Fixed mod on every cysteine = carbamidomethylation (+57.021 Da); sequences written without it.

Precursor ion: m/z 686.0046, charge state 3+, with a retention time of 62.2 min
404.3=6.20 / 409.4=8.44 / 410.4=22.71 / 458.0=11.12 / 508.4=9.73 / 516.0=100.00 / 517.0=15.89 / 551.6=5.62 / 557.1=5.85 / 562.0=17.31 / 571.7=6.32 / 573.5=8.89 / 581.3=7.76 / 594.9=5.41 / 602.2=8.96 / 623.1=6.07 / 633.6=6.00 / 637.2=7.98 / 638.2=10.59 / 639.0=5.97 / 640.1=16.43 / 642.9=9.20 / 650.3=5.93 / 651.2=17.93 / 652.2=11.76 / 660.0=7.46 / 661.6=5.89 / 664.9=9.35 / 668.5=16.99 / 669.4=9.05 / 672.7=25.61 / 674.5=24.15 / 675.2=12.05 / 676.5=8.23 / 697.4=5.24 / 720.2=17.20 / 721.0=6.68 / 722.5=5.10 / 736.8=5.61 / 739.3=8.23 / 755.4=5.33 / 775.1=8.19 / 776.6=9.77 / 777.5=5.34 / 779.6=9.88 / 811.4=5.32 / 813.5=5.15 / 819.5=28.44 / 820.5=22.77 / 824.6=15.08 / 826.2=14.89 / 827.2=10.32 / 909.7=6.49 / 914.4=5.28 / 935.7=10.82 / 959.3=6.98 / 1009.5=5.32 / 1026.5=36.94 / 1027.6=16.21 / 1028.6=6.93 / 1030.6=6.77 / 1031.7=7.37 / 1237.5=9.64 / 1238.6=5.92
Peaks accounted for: 409.4 y3 +SFR, 508.4 y4 +V, 722.5 y6 +DV, 819.5 y7 +P, 410.4 y7(2+), 1030.6 y9 +PN, 516.0 y9(2+), 573.5 y10(2+) +D, 602.2 y11(2+) +G, 651.2 y12(2+) +V, 755.4 b7, 1026.5 b10 +VGD, 1237.5 b12 +PN, 775.1 b15(2+) +PDV, 824.6 b16(2+) +V, 1009.5 b10-NH3, 1027.6 b10 13C, 1238.6 b12 13C
Candidates:
#1 QPSLDVDVGDPNPDVVSFR (0.99)
PTMs: none | Precursor mass error: +0.5 ppm | From protein: Dual specificity calcium/calmodulin-dependent 3',5'-cyclic nucleotide phosphodiesterase 1B (Pde1b, Q01065) | Location: 463-481 | Taxon: Mus musculus

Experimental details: Sample origin: Mus musculus. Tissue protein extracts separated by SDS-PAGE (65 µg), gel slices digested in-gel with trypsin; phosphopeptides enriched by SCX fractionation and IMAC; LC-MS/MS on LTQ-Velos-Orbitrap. Conditions of this sample: run type: fraction series; material: brain; extract: whole proteome, in-gel tryptic digest; fraction: 7. Proteins were proteolysed with trypsin. Ions fragmented via CID. The fragment scans are low resolution (about ±0.5 m/z).